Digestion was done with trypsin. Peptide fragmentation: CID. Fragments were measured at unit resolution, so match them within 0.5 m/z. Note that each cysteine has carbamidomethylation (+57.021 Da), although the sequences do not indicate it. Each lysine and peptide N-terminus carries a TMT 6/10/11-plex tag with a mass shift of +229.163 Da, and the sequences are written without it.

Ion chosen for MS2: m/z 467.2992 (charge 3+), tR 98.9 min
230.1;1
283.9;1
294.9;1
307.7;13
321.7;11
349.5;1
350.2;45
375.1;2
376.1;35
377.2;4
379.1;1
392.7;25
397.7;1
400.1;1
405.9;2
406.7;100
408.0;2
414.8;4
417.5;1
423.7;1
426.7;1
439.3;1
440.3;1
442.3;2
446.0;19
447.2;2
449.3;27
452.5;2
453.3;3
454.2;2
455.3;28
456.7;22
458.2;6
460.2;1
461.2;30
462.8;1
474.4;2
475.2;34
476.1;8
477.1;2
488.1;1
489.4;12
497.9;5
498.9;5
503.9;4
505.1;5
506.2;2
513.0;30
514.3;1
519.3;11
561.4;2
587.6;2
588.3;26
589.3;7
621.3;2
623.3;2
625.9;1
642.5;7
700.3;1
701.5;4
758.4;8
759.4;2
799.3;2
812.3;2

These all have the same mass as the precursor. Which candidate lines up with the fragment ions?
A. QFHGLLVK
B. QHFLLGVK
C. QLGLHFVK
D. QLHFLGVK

Option: A; peptide: QFHGLLVK. The b and y ions that match come to 14 for A, 8 for B, 5 for C and 4 for D.

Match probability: 0.98
Annotation:
376.1: y1 +K
475.2: y2 +V
588.3: y3 +L
701.5: y4 +L
758.4: y5 +G
505.1: b2 +QF
321.7: b3^2 +H
350.2: b4^2 +G
406.7: b5^2 +L
513.0: b7^2 +LV
458.2: y2-NH3
461.2: prec-H2O^3
377.2: y1 M+1
476.1: y2 M+1
506.2: b2 M+1
589.3: y3 M+1
759.4: y5 M+1